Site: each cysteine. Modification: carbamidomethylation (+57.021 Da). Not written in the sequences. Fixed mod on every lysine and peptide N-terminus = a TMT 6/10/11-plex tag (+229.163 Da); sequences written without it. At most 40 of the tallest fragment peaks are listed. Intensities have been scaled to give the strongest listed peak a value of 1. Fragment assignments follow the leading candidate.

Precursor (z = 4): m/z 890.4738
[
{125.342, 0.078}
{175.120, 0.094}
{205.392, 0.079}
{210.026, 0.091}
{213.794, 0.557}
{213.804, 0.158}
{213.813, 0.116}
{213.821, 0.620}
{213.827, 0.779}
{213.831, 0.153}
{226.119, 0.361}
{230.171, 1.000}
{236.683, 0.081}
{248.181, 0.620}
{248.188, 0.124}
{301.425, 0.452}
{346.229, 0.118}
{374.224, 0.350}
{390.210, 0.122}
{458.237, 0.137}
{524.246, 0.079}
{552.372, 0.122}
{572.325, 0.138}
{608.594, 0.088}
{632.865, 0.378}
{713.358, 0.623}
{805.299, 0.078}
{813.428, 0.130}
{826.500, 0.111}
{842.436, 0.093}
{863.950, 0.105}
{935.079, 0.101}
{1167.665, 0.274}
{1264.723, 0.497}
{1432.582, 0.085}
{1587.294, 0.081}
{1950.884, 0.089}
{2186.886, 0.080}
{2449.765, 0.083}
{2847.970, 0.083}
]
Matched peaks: 175.12 -> y_1 +R, 390.21 -> y_3 +QS, 713.36 -> y_6 +PPE, 1167.67 -> y_8 +PK, 1264.72 -> y_9 +P, 632.87 -> y_9++, 374.22 -> b_2 +GS, 572.33 -> b_4 +PT, 813.43 -> b_7 +PSG, 863.95 -> b_16++, 346.23 -> a_2, 552.37 -> internal-PPK, 230.17 -> whole tag
Best hit: GSPTPSGTRPTTGQATPQSQQPPKPPEQSR
Chance of being right: 90%
Could also be: nothing close
Precursor mass error: +1.9 ppm
Share of listed intensity explained: 42%
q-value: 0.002
Protein match: Protein piccolo (Pclo, Q9QYX7)
Order not fixed by the main ion series: G1-S2, P3-T4, P5-G7, T8-T16, P17-Q21, P23-K24, P25-E27, Q28-S29

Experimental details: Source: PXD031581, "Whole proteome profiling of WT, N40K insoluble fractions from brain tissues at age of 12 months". Species: Mus musculus. Sample conditions: run type: fraction series; material: hippocampus; time: 12 months of age; extract: RIPA-insoluble fraction (8 M urea, 2% SDS); tmt mix: wild type and N40K transgenic; fraction: 32. The digest was prepared with trypsin. Instrument: Q Exactive HF, HCD.